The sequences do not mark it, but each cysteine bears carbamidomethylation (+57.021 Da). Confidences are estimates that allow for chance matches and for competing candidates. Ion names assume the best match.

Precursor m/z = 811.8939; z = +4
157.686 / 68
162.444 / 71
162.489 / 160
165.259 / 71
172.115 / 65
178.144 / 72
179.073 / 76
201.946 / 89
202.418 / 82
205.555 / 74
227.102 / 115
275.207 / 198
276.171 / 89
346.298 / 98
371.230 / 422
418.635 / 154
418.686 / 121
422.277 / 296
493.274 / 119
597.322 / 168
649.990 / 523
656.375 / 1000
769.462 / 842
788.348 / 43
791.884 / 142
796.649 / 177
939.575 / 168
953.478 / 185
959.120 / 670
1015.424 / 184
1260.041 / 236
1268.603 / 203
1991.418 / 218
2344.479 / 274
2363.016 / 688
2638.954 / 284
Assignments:
275.207  y2
422.277  y3
656.375  y5
769.462  y6
939.575  y8
371.230  b3
597.322  b5
953.478  b8
1268.603  b11
2363.016  b21
788.348  b21+++
227.102  EP internal
276.171  FK internal
Peptide candidates: {"KIEPELQDDAEVHSHDCSTNGLISFFKK": 0.90}
Mods: only the fixed ones
Chemical formula: C141H218N38O48S
Error: -1.3 ppm
Backbone bonds with an ion: 10 of 27
Order not fixed by the main ion series: K1-E3, P4-E5, L6-D8, D9-E11, V12-N20, S24-F25

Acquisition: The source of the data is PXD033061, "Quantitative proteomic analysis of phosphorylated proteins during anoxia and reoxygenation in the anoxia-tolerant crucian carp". Organism: Carassius carassius. Sample conditions: material: brain; extract: phosphopeptides (TiO2 enrichment). The proteins were cleaved with trypsin. Acquisition was done on Q Exactive.